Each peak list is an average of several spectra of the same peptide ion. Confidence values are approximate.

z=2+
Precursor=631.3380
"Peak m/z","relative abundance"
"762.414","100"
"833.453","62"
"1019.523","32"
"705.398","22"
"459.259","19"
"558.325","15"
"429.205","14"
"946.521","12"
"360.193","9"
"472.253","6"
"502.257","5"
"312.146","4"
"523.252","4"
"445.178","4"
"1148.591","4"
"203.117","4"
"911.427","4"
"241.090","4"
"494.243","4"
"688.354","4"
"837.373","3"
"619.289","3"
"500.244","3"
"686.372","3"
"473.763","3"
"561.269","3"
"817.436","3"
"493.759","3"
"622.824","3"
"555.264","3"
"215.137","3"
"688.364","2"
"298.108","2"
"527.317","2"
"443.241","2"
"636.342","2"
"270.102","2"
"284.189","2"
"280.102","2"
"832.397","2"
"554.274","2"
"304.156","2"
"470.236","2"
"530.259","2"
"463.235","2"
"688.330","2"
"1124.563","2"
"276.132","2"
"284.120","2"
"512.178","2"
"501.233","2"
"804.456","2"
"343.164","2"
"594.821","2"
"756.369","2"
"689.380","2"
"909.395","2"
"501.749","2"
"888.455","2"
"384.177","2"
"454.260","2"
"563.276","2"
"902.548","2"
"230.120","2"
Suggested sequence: LEWAGFVVNAR, probability 0.99
Monoisotopic mass: 1260.6615 Da; Cleavages seen: 7 of 10
Labelled peaks:
360.193: y3+
459.259: y4+
558.325: y5+
705.398: y6+
762.414: y7+
833.453: y8+
1019.523: y9+
429.205: b3+
500.244: b4+
343.164: y3-NH3+
688.364: y6-NH3+
501.749: y9-NH3++
215.137: a2+
472.253: a4+
622.824: precursor-NH3++
276.132: internal-AGF
304.156: internal-GFV

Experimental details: The origin of the sample is Zea mays. Ion dissociation was performed by CID.